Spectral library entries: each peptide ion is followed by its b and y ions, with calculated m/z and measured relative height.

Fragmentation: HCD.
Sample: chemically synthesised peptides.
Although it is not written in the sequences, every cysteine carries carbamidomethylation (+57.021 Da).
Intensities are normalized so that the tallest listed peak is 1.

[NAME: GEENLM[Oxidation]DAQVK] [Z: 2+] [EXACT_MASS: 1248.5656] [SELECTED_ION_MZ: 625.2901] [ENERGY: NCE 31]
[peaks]
147.1128=0.52[y1] 187.0713=1.00[b2] 246.1812=0.30[y2] 316.1139=0.16[b3] 354.1733=0.02[y6++] 374.2398=0.19[y3]
410.7153=0.09[y7++] 430.1569=0.09[b4] 445.2769=0.35[y4] 467.7368=0.01[y8++] 532.2581=0.01[y9++] 543.2409=0.10[b5]
560.3038=0.60[y5] 596.7794=0.01[y10++] 707.3392=0.84[y6] 805.3033=0.01[b7] 820.4233=0.28[y7] 876.3404=0.01[b8]
934.4662=0.26[y8] 1004.3989=0.01[b9] 1063.5088=0.13[y9] 1103.4674=0.01[b10]
END

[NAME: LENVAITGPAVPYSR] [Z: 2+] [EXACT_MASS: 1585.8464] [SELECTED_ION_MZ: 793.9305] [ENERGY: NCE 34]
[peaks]
175.1190=0.19[y1] 243.1339=0.23[b2] 262.1510=0.02[y2] 357.1768=0.34[b3] 425.2143=0.05[y3] 456.2453=0.09[b4]
522.2671=0.47[y4] 527.2824=0.13[b5] 621.3355=0.04[y5] 640.3665=0.02[b6] 692.3726=0.02[y6] 741.4141=0.02[b7]
789.4254=0.31[y7] 846.4468=0.57[y8] 947.4945=1.00[y9] 1060.5786=0.49[y10] 1131.6157=0.67[y11] 1230.6841=0.08[y12]
1344.7271=0.06[y13]
END

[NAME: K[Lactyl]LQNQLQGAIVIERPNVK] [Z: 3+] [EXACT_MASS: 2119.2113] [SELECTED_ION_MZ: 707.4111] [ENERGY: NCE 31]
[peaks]
147.1128=0.73[y1] 246.1812=0.03[y2] 307.1927=0.22[y5++] 314.2074=0.97[b2] 342.6874=0.04[b5++] 360.2242=0.04[y3]
371.7140=0.06[y6++] 399.2294=0.33[b6++] 428.2560=0.27[y7++] 442.2660=0.57[b3] 457.2769=0.15[y4] 463.2587=0.40[b7++]
477.7902=0.14[y8++] 491.7694=0.61[b8++] 527.2880=0.13[b9++] 534.3322=0.15[y9++] 556.3090=0.05[b4] 569.8508=0.08[y10++]
598.3615=0.88[y11++] 613.3780=0.27[y5] 662.3908=0.73[y12++] 684.3675=0.29[b5] 689.9062=0.06[b12++] 718.9328=0.42[y13++]
742.4206=0.53[y6] 782.9621=0.12[y14++] 797.4516=0.21[b6] 832.4781=0.14[b14++] 839.9836=0.42[y15++] 855.5047=0.68[y7]
904.0129=0.88[y16++] 925.5101=0.02[b7] 954.5731=1.00[y8] 960.5549=0.32[y17++] 982.5316=0.12[b8] 1053.5687=0.14[b9]
1067.6571=0.26[y9] 1166.6528=0.02[b10] 1195.7157=0.75[y11] 1323.7743=0.03[y12] 1564.9170=0.05[y14]
END